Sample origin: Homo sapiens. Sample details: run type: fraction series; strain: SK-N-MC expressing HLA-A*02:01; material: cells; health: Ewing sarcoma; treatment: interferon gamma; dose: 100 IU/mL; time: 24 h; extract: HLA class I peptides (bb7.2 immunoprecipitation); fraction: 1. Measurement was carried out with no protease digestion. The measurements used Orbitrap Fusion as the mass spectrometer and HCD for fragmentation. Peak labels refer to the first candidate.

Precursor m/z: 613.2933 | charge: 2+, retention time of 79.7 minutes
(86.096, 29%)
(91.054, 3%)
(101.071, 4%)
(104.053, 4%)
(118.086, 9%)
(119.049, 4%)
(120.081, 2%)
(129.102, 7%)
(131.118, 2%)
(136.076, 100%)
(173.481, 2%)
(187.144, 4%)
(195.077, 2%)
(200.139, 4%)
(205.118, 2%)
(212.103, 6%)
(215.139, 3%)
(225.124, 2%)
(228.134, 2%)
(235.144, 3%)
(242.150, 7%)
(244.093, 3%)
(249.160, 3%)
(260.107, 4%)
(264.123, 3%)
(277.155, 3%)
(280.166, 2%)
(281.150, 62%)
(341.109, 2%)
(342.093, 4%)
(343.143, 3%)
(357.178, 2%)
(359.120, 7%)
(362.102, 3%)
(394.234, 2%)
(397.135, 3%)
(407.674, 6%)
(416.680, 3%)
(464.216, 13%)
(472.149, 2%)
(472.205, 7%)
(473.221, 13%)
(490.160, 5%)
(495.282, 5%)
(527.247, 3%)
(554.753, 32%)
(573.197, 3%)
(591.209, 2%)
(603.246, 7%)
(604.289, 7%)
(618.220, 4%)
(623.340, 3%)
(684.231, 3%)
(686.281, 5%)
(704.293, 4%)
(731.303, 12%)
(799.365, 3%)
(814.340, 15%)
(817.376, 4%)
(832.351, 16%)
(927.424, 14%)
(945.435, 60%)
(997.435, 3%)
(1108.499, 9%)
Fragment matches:
* 118.086 = y1
* 281.150 = y2
* 394.234 = y3
* 495.282 = y4
* 623.340 = y5
* 242.150 = b2
* 357.178 = b3
* 472.205 = b4
* 603.246 = b5
* 731.303 = b6
* 832.351 = b7
* 945.435 = b8
* 1108.499 = b9
* 225.124 = b2-NH3
* 814.340 = b7-H2O
* 927.424 = b8-H2O
* 604.289 = parent-H2O²⁺
* 187.144 = int TL-CO
* 215.139 = int TL
* 244.093 = int QD
* 249.160 = int LY-CO
* 260.107 = int MQ
* 277.155 = int LY
* 359.120 = int QDD
* 362.102 = int DDM
* 490.160 = int QDDM
* 86.096 = Imm-L/I
* 101.071 = Imm-Q
* 104.053 = Imm-M
* 136.076 = Imm-Y
What it could be:
#1 IQDDMQTLYV	99%
PTMs: none
Monoisotopic mass: 1224.5696 Da
Precursor error: +2.0 ppm
Share of listed intensity explained: 72%
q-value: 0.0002